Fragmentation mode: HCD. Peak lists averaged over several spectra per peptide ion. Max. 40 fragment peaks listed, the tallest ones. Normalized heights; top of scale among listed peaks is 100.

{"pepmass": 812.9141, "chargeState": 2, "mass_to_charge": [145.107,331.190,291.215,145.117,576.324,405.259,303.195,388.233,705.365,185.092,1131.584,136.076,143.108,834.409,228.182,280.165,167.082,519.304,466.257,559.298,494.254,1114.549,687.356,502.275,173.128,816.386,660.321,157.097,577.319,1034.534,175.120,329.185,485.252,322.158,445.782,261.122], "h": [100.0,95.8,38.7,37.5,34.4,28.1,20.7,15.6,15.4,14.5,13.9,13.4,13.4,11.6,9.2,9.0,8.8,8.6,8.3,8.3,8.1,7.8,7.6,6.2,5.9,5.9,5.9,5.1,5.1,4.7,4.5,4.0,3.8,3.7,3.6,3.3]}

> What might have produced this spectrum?
[iTRAQ4plex]-WYPSIEEGNNK[iTRAQ4plex]
Probability correct: 99%
Close rivals: none in contention

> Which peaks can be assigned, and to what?
imm Y: 136.08
tag ion: 145.11
int. PS-CO: 157.10
int. PS-H2O: 167.08
int. PS: 185.09
int. YP: 261.12
y1+: 291.22
a1+: 303.20
b1+: 331.19
y2-NH3+: 388.23
y2+: 405.26
a2+: 466.26
b2+: 494.25
y3-NH3+: 502.28
y3+: 519.30
y4-NH3+: 559.30
y4+: 576.32
y4+ M+1: 577.32
y5-H2O+: 687.36
y5+: 705.37
y6+: 834.41
y8+: 1034.53
y9-NH3+: 1114.55
y9+: 1131.58

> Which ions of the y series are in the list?
y1, y2, y3, y4, y5, y6, y8 and y9.

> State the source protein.
UPF0603 protein At1g54780, chloroplastic (At1g54780, Q9ZVL6), residues 155 to 165.